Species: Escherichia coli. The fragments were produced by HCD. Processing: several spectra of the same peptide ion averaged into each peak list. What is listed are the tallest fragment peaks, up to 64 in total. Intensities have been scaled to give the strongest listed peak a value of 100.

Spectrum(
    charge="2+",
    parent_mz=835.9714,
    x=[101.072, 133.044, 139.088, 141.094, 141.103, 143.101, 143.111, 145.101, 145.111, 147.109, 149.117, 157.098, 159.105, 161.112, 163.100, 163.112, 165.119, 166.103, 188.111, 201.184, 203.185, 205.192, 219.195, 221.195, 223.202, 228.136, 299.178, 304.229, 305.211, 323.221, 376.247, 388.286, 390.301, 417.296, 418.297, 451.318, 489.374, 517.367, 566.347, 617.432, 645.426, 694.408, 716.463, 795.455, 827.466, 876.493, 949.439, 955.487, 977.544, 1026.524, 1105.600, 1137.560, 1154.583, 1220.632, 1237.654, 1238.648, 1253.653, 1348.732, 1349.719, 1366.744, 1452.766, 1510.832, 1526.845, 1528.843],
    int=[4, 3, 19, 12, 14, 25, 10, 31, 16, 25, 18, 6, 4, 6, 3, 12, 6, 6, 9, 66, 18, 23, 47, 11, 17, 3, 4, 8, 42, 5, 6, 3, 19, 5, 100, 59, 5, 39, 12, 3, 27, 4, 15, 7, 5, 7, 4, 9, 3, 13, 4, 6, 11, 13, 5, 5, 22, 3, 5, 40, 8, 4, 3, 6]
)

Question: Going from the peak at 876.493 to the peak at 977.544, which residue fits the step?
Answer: Gap 101.051: threonine (T), residue mass 101.048.

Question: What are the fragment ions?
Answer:
| m/z | ion |
|---|---|
| 451.318 | y1 +K[iTRAQ8plex] |
| 566.347 | y2 +D |
| 694.408 | y3 +Q |
| 795.455 | y4 +T |
| 955.487 | y5 +C[Carbamidomethyl] |
| 1026.524 | y6 +A |
| 1154.583 | y7 +Q |
| 1253.653 | y8 +V |
| 418.297 | b1 +[iTRAQ8plex]-I |
| 517.367 | b2 +V |
| 645.426 | b3 +Q |
| 716.463 | b4 +A |
| 876.493 | b5 +C[Carbamidomethyl] |
| 977.544 | b6 +T |
| 1105.600 | b7 +Q |
| 1220.632 | b8 +D |
| 1137.560 | y7-NH3 |
| 390.301 | a1 |
| 489.374 | a2 |
| 617.432 | a3 |
| 827.466 | precursor-NH3²⁺ |
| 228.136 | internal VQ |
| 299.178 | internal VQA |
| 101.072 | immonium Q |
| 133.044 | immonium C(cam) |
| 305.211 | whole tag |

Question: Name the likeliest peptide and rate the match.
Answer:
1. [iTRAQ8plex]-IVQAC[Carbamidomethyl]TQDK[iTRAQ8plex] (almost certain)

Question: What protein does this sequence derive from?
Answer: Acid stress chaperone HdeA (hdeA, P0AES9), residues 83 to 91.

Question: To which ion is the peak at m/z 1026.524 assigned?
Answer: It is y6 at m/z 1026.524: the last 6 residues (ACTQDK), charge 1+.